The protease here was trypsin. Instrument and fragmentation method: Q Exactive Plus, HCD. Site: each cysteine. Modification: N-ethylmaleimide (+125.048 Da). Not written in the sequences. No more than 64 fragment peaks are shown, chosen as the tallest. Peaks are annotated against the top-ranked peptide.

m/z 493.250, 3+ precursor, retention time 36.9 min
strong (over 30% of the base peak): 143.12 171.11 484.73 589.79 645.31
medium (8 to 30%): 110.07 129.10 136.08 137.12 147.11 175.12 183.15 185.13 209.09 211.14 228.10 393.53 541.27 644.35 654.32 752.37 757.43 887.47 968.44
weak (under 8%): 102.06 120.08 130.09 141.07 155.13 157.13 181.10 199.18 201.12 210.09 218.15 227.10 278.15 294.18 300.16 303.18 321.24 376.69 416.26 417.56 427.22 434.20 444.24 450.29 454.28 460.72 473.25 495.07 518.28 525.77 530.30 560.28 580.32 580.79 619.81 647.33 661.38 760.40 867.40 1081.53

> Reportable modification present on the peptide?
No modifications to list.

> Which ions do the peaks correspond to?
* 147.11 = y1+ +K
* 580.32 = y4+ +RNY
* 752.37 = y6+ +GD
* 376.69 = y6++
* 867.40 = y7+ +D
* 434.20 = y7++
* 968.44 = y8+ +T
* 484.73 = y8++
* 1081.53 = y9+ +I
* 541.27 = y9++
* 589.79 = y10++ +P
* 393.53 = y10+++
* 654.32 = y11++ +E
* 171.11 = b2+ +AV
* 300.16 = b3+ +E
* 129.10 = y1-H2O+
* 130.09 = y1-NH3+
* 580.79 = y10-H2O++
* 645.31 = y11-H2O++
* 143.12 = a2+
* 183.15 = PI-CO internal
* 209.09 = EP-H2O internal
* 211.14 = PI internal
* 227.10 = EP internal
* 427.22 = PITD internal
* 102.06 = imm. E
* 136.08 = imm. Y

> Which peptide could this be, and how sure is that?
AVEPITDGDRNYK
Posterior probability: 99%
Close rivals: none